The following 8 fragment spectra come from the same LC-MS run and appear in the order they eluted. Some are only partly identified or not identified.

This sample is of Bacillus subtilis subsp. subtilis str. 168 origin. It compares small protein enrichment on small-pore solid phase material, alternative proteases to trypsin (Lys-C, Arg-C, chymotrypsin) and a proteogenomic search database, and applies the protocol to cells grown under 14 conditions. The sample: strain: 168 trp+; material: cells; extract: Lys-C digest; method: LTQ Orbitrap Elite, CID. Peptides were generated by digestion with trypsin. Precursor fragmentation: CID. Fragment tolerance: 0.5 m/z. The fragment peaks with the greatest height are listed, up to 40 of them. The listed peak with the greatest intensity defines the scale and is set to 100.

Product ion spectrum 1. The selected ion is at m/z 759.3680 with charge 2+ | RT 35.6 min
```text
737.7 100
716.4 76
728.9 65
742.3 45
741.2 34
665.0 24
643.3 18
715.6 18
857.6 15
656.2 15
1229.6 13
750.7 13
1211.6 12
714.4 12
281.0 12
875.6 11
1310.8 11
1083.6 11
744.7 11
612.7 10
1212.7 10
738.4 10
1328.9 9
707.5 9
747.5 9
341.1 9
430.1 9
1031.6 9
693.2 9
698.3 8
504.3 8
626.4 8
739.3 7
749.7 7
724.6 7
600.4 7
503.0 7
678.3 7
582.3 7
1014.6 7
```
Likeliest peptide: no reliable match

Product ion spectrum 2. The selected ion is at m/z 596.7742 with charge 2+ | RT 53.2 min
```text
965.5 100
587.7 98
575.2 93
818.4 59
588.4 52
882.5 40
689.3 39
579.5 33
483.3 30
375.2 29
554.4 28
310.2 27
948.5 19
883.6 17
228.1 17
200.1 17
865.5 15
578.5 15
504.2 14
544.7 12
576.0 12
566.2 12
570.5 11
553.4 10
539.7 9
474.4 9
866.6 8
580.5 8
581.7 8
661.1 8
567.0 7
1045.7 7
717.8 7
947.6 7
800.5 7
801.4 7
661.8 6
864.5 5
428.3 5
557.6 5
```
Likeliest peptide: NLFETC[Carbamidomethyl]K[Carbamyl]TH
Probability: 0.90
Runners-up: nothing close
Organism: Bacillus subtilis
Assigned peaks: 965.5 -> y7, 587.7 -> prec-H2O 2+, 818.4 -> y6, 689.3 -> y5, 483.3 -> y7 2+, 375.2 -> b3, 948.5 -> y7-NH3, 228.1 -> b2, 200.1 -> a2, 504.2 -> b4, 539.7 -> y8 2+, 474.4 -> y7-H2O 2+, 947.6 -> y7-H2O, 800.5 -> y6-H2O, 428.3 -> y3

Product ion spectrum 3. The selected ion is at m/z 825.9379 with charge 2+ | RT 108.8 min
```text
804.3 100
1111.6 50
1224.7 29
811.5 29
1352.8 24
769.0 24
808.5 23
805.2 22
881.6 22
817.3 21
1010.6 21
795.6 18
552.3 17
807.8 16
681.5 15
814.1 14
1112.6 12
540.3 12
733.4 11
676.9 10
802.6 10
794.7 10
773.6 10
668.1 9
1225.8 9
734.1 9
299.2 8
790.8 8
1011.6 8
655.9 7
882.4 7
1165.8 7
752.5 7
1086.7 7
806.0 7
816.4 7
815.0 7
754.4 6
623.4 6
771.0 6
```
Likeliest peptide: [Carbamyl]-AAIQLTESLEGYGKK
Probability: 0.85
Runners-up: nothing close
Organism: Bacillus subtilis
Assigned peaks: 1111.6 -> y10, 1224.7 -> y11, 1352.8 -> y12, 769.0 -> y14 2+, 881.6 -> y8, 817.3 -> prec-H2O 2+, 1010.6 -> y9, 552.3 -> y5, 681.5 -> y6, 1112.6 -> y10 M+1, 540.3 -> b5, 733.4 -> y13 2+, 676.9 -> y12 2+, 794.7 -> y7, 668.1 -> y12-H2O 2+, 1225.8 -> y11 M+1, 299.2 -> b3, 1011.6 -> y9 M+1, 882.4 -> y8 M+1, 752.5 -> b7-H2O, 623.4 -> b6-H2O

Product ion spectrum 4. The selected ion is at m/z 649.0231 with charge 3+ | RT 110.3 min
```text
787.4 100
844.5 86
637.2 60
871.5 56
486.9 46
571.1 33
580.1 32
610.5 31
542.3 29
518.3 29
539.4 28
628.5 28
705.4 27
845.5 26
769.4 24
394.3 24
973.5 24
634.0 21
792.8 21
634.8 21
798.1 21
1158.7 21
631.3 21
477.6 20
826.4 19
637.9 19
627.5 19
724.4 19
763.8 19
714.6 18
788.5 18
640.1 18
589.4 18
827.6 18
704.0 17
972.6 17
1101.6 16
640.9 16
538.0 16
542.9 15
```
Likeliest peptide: [Carbamyl]-LRLIAGGFTEGPTAVNSAK
Probability: 0.85
Runners-up: nothing close
Organism: Bacillus subtilis
Assigned peaks: 787.4 -> y8, 844.5 -> y9, 871.5 -> b8, 486.9 -> b9 2+, 580.1 -> b11 2+, 610.5 -> b5, 542.3 -> b10-H2O 2+, 518.3 -> y5, 539.4 -> b4, 628.5 -> b12 2+, 705.4 -> b14-H2O 2+, 845.5 -> y9 M+1, 394.3 -> y8 2+, 973.5 -> y10, 1158.7 -> b11, 826.4 -> y9-H2O, 724.4 -> b7, 763.8 -> b15 2+, 714.6 -> b14 2+, 788.5 -> y8 M+1, 640.1 -> y13 2+, 589.4 -> y6, 704.0 -> y15 2+, 972.6 -> b9, 1101.6 -> b10, 538.0 -> y11 2+

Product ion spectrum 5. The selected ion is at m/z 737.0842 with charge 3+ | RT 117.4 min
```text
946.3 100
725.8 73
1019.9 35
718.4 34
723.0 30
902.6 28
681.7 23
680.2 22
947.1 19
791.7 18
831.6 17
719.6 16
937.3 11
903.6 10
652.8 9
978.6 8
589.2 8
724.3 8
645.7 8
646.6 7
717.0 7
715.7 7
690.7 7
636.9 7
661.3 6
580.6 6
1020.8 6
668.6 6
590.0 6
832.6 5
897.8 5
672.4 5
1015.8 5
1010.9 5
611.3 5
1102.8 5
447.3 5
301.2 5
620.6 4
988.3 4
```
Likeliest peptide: [Carbamyl]-KFPLVLGGDHSIAIGTLAGTAK
Probability: 0.75
Runners-up: K[Carbamyl]FPLVLGGDHSIAIGTLAGTAK (confidence 0.15)
Organism: Bacillus subtilis
Assigned peaks for the leading candidate: 946.3 -> y20 2+ or b19 2+, 1019.9 -> y21 2+, 718.4 -> y8, 902.6 -> y10, 680.2 -> y21 3+, 791.7 -> y17 2+, 831.6 -> y9, 719.6 -> y8 M+1, 937.3 -> b19-H2O 2+ or y20-H2O 2+, 903.6 -> y10 M+1, 589.2 -> b11-H2O 2+ or b11-NH3 2+, 661.3 -> y7, 832.6 -> y9 M+1, 897.8 -> y19 2+, 1015.8 -> y11, 1102.8 -> y12, 447.3 -> y5, 620.6 -> y13 2+

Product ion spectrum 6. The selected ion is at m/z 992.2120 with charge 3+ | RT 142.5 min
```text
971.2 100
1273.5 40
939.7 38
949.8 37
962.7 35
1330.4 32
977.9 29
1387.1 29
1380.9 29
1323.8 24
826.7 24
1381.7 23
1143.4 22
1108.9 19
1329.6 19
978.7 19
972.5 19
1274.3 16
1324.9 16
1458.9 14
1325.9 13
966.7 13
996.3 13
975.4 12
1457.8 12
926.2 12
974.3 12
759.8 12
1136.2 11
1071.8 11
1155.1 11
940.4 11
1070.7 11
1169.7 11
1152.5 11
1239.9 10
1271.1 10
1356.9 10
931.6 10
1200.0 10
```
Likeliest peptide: [Carbamyl]-LFMPIRVAVTGQTHGPELPQSIELIGK
Probability: 0.80
Runners-up: nothing close
Assigned peaks: 1273.5 -> b23 2+, 939.7 -> b17 2+, 1380.9 -> y13, 1323.8 -> y12, 826.7 -> b15 2+, 1381.7 -> y13 M+1, 1108.9 -> b20 2+, 1329.6 -> b24 2+, 1324.9 -> y12 M+1, 1458.9 -> b13 M+1, 996.3 -> b18 2+, 1457.8 -> b13, 940.4 -> y26 3+, 1070.7 -> b9, 1152.5 -> b21 2+, 1271.1 -> y24 2+, 1356.9 -> b12

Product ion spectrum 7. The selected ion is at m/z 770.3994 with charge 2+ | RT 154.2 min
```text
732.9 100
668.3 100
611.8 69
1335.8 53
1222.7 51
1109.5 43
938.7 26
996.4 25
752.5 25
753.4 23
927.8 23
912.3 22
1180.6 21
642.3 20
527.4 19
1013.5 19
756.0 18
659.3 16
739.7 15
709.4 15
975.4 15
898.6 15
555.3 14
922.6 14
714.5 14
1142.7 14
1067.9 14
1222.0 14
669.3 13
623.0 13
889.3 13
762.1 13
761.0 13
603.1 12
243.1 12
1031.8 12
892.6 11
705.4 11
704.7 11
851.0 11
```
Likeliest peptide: [Carbamidomethyl]-NLLEDPEQLLLEG
Probability: 0.60
Runners-up: nothing close
Assigned peaks: 1335.8 -> b11, 1222.7 -> b10, 1109.5 -> b9, 996.4 -> b8, 642.3 -> b5, 527.4 -> b4, 1013.5 -> y9, 898.6 -> y8, 1142.7 -> y10

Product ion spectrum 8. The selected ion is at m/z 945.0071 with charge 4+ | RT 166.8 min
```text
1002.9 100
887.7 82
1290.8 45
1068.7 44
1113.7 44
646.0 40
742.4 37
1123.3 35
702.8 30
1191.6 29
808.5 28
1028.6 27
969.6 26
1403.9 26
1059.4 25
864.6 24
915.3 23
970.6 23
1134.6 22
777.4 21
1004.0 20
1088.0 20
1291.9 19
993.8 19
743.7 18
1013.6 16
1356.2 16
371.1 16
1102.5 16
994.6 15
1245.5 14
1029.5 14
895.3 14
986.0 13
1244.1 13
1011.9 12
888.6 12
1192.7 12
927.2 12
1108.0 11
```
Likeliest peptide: [Carbamyl]-MVRLGDAELYVLEQLQPLIQENIVNIVDAFYK
Probability: 0.30
Runners-up: nothing close
Assigned peaks: 1002.9 -> y17 2+, 887.7 -> b15 2+, 1290.8 -> b11, 1068.7 -> y9, 646.0 -> b11 2+, 742.4 -> y6, 1123.3 -> y19 2+, 702.8 -> b12 2+, 1191.6 -> b10, 1028.6 -> b9, 969.6 -> y8, 1403.9 -> b12, 1059.4 -> y18 2+, 915.3 -> b8, 1291.9 -> b11 M+1, 993.8 -> y17-H2O 2+, 1029.5 -> b9 M+1, 1244.1 -> y21 2+, 1192.7 -> b10 M+1